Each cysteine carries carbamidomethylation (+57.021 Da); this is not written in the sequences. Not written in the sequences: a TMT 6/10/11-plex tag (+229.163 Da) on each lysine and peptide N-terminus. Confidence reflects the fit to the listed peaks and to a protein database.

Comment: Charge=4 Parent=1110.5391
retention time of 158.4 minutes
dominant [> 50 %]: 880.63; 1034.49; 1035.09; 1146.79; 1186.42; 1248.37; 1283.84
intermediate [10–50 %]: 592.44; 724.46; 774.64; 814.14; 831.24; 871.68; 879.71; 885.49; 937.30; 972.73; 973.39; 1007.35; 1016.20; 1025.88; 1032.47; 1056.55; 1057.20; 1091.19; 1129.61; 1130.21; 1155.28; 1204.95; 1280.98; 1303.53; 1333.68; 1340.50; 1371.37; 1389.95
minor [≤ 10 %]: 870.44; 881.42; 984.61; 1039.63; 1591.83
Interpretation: VLGTHTSDEQNHLVIASVQLPNDDAQFDASHYDSEK [probable]
Modifications: only the fixed ones
Calculated mass: 4438.1719 Da
Source protein: Histone-binding protein RBBP4 (RBBP4, Q09028)
Residues: 67-102
Taxon: Homo sapiens
Observed mass: 4438.127 Da
Cleavage: one end was not made by the enzyme
Stretches of unproven order: G3-L13, P21-D23, A25-S30, Y32-D33, S34-K36
What each peak is: 592.44 (y3), 870.44 (y5), 1007.35 (y6), 814.14 (y12++), 871.68 (y13++), 1034.49 (y16++), 1155.28 (y18++), 1204.95 (y19++), 1248.37 (y20++), 1283.84 (y21++), 1340.50 (y22++), 1389.95 (y23++), 1333.68 (y34+++), 1371.37 (y35+++), 831.24 (b13++), 973.39 (b16++), 1130.21 (b19++), 1186.42 (b20++), 1057.20 (b18-H2O++), 1091.19 (y27+++ or y17++)

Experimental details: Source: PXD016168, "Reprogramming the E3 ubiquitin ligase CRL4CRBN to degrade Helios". The sample originates from Homo sapiens. Sample conditions: run type: fraction series; strain: Jurkat; material: cells; health: T-cell acute lymphoblastic leukemia cell line; time: 4 hours; tmt channels: vehicle (DMSO) x3, ALV1 1 µM, ALV2 1 µM; fraction: 17. Proteins were digested with trypsin. Spectra were acquired by CID fragmentation; the instrument was Orbitrap Fusion Lumos. Fragment masses are of low resolution, good to about 0.5 m/z.